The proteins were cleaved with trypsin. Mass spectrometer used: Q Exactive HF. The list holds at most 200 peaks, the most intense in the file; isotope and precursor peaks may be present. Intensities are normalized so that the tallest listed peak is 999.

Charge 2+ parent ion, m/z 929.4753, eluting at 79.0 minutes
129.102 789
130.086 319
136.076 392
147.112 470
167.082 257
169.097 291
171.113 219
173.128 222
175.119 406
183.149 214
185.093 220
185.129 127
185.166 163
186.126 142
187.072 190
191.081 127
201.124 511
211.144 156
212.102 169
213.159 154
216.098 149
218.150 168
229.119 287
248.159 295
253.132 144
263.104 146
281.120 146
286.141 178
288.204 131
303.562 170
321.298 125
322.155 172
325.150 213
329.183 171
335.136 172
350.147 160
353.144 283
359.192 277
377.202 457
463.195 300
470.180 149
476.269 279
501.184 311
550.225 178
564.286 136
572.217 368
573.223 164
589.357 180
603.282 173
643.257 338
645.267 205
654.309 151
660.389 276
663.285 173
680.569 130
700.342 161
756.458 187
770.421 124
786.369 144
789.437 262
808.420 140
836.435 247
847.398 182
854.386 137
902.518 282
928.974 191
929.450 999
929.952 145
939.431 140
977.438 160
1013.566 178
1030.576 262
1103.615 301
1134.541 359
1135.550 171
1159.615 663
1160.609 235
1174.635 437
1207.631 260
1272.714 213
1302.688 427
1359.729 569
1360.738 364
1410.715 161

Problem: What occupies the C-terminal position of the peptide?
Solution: K = lysine.

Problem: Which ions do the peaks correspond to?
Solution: 147.112 y1+, 248.159 y2+, 377.202 y3+, 476.269 y4+, 589.357 y5+, 660.389 y6+, 789.437 y7+, 902.518 y8+, 1030.576 y9+, 1159.615 y10+, 1272.714 y11+, 1359.729 y12+, 836.435 y15++, 187.072 b2+, 129.102 y1-H2O+, 130.086 y1-NH3+, 359.192 y3-H2O+, 1013.566 y9-NH3+, 353.144 b4-H2O+, 329.183 int QSL, 1160.609 y10+ 13C, 1360.738 y12+ 13C

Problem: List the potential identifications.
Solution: EGPSQSLEQLEALVETK (prob. 0.99)

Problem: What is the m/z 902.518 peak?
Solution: m/z 902.518 represents y8+, namely the last 8 residues (LEALVETK), charge 1+.

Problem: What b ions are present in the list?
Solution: b2.

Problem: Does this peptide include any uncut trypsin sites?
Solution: No missed cleavages.